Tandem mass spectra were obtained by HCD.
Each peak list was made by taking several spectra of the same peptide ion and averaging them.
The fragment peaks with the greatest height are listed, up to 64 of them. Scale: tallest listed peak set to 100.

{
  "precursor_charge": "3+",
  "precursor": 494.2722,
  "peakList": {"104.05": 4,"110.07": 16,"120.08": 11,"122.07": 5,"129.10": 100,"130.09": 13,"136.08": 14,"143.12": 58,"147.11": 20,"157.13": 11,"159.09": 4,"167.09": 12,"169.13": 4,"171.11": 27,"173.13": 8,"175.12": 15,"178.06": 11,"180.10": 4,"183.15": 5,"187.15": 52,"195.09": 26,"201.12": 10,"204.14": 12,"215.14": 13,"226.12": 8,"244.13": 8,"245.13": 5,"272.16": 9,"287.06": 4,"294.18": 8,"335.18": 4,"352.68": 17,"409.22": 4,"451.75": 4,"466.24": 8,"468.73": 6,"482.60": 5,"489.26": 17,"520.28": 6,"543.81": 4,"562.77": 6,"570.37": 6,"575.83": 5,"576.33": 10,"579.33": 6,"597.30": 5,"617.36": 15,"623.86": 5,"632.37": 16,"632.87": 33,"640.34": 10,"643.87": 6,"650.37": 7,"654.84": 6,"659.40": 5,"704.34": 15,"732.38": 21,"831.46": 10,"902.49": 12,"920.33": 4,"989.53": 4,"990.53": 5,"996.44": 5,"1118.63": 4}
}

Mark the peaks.
175.12 -> y(1), 489.26 -> y(3), 245.13 -> y(3)^2, 617.36 -> y(4), 732.38 -> y(5), 831.46 -> y(6), 902.49 -> y(7), 451.75 -> y(7)^2, 543.81 -> y(9)^2, 643.87 -> y(11)^2, 195.09 -> b(2), 466.24 -> b(5), 579.33 -> b(6), 650.37 -> b(7), 167.09 -> a(2), 272.16 -> int SLA, 409.22 -> int HSLA, 110.07 -> H immonium, 159.09 -> W immonium

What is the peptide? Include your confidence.
GHSLALAVDKWQR [99%]